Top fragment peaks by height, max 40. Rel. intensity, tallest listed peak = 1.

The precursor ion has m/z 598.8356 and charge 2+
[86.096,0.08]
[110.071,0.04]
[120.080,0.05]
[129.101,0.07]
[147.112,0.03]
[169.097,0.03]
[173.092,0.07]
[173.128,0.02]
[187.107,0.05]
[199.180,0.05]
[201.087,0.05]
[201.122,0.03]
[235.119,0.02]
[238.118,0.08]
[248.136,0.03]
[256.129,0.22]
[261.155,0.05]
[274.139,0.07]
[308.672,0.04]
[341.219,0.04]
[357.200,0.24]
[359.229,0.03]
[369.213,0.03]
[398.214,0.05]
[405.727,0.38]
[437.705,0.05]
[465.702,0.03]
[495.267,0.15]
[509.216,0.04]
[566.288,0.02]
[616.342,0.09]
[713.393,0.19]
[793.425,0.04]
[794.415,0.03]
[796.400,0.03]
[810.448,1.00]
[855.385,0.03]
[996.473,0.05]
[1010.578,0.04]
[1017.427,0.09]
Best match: VSSLPPPSSAVR (0.90)
Modified residues: none
Monoisotopic mass: 1195.6561 Da
Precursor mass error: +0.5 ppm
Source protein: Uncharacterized protein (TGME49_207370, S8GKV7)
Observed mass: 1195.657 Da
Order not fixed by the main ion series: V1-S2, P7-R12
Ion assignments:
86.10: imm(L/I)
169.10: b2-H2O+
173.13: internal-SL-CO
187.11: b2+
201.12: internal-SL
256.13: b3-H2O+
274.14: b3+
308.67: y6++
357.20: y7++
369.21: b4-H2O+
405.73: y8++
616.34: y6+
713.39: y7+
793.43: y8-NH3+
810.45: y8+

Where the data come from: The sample comes from Toxoplasma gondii ME49. The study asks how formin 1 (FRM1) in Toxoplasma gondii is positioned at the parasite apex and regulated during the switch from intracellular replication to motility. Proteins bound to beads, likely co-purifying with FRM1, were identified by mass spectrometry; this revealed a complex with a protein methyltransferase. Cleaved with trypsin. Mass spectrometer: Orbitrap Eclipse.